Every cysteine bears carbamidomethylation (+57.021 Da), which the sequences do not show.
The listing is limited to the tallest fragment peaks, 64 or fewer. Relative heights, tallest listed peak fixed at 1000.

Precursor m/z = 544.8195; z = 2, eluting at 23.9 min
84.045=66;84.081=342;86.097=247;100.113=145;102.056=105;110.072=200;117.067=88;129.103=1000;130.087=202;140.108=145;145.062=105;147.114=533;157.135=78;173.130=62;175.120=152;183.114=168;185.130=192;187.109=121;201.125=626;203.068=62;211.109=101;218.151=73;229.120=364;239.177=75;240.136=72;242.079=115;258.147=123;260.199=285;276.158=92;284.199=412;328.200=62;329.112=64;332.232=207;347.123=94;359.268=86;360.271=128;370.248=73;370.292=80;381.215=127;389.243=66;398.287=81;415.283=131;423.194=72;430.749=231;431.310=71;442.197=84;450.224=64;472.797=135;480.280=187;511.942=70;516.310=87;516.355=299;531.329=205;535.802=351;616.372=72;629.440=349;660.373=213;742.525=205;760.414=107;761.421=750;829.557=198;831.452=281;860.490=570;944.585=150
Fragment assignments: 84.081: K-NH3 immonium, 86.097: L/I immonium, 117.067: a2, 129.103: y1-H2O, 130.087: y1-NH3, 145.062: b2, 147.114: y1, 242.079: b3-H2O, 329.112: b4-H2O, 332.232: y3, 347.123: b4, 370.248: int. K[Propionyl]GK, 415.283: y7^2, 442.197: b5-H2O, 472.797: y8^2, 516.310: y9^2, 516.355: y4, 629.440: y5, 742.525: y6, 829.557: y7, 944.585: y8
Candidate peptides:
1. GSDSLIK[Propionyl]GKK (80%)
2. GSDSLIKGK[Propionyl]K (5%)
Organism: Homo sapiens
Measured neutral mass: 1087.624 Da

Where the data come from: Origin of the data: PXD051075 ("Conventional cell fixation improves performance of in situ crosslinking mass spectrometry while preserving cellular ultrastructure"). Species in the dataset: Escherichia coli and Homo sapiens. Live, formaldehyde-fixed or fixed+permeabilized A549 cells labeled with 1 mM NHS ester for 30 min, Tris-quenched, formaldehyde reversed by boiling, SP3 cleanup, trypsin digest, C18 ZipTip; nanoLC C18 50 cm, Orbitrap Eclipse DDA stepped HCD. Experimental condition: strain: A549; material: cells; treatment: no fixation; dose: 1 mM labeling reagent; time: 30 min labeling; medium: Ham's F-12K with 10% FBS. Proteolysis was carried out with trypsin. Recorded with HCD fragmentation (instrument: Orbitrap Eclipse).